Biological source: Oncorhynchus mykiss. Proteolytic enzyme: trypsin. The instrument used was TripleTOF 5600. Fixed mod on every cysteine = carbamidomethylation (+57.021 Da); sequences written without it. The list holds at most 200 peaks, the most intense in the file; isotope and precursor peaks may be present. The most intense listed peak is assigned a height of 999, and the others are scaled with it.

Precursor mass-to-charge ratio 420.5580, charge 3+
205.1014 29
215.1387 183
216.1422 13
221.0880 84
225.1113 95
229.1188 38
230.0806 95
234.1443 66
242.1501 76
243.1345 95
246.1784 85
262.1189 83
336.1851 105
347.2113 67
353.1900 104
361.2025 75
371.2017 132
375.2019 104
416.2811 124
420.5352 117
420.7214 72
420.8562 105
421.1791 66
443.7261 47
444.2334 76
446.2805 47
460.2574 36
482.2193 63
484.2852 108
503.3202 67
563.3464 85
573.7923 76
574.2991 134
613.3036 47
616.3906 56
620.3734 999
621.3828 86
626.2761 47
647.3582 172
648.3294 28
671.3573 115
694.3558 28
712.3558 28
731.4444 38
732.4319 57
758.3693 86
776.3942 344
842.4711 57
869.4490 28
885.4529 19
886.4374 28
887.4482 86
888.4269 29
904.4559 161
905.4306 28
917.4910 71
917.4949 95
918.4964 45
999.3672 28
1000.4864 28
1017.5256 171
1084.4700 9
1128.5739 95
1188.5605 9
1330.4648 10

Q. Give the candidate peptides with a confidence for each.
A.
1) LELQEYLHSK	firm

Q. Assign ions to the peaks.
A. 215.14 = a2, 216.14 = a2 iso1, 234.14 = y2, 243.13 = b2, 353.19 = y3-H2O, 371.20 = y3, 443.73 = y7-H2O++, 484.29 = b4, 573.79 = y9++, 647.36 = y5, 758.37 = b6-H2O, 776.39 = b6, 886.44 = y7-H2O, 904.46 = y7, 1017.53 = y8, 1128.57 = y9-H2O

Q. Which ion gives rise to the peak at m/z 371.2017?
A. The ion y3 gives the peak at m/z 371.2017; it corresponds to the last 3 residues (HSK), charge 1+.

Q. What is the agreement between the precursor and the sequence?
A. The expected m/z is 420.5592, making the error -2.8 ppm.

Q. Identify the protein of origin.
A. Nucleolar protein 56 (GSONMT00066189001, A0A060W4J3), residues 285 to 294; number of other genes with the same peptide: 1.

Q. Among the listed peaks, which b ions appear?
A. b2, b4 and b6.